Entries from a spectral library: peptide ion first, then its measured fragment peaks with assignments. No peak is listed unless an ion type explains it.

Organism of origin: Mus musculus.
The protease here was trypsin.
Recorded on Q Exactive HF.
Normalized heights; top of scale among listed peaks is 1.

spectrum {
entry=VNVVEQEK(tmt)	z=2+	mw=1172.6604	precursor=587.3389
#m/z | Height | Ion
171.150 | 0.070 | internal-VV-CO
186.124 | 0.148 | a2
197.093 | 0.160 | b2-NH3
199.145 | 0.031 | internal-VV
201.124 | 0.033 | internal-VE-CO
211.108 | 0.011 | internal-VE-H2O
214.119 | 1.000 | b2
229.119 | 0.032 | internal-VE
230.171 | 0.330 | tag ion
240.098 | 0.034 | internal-EQ-H2O
258.109 | 0.017 | internal-EQ
285.193 | 0.027 | a3
295.177 | 0.011 | b3-H2O
296.161 | 0.025 | b3-NH3
313.188 | 0.195 | b3
357.177 | 0.012 | internal-VEQ
376.276 | 0.300 | y1
487.309 | 0.048 | y2-H2O
505.319 | 0.195 | y2
615.368 | 0.022 | y3-H2O
616.352 | 0.085 | y3-NH3
633.378 | 0.160 | y3
744.411 | 0.082 | y4-H2O
762.421 | 0.206 | y4
861.490 | 0.116 | y5
}
Reliability: confident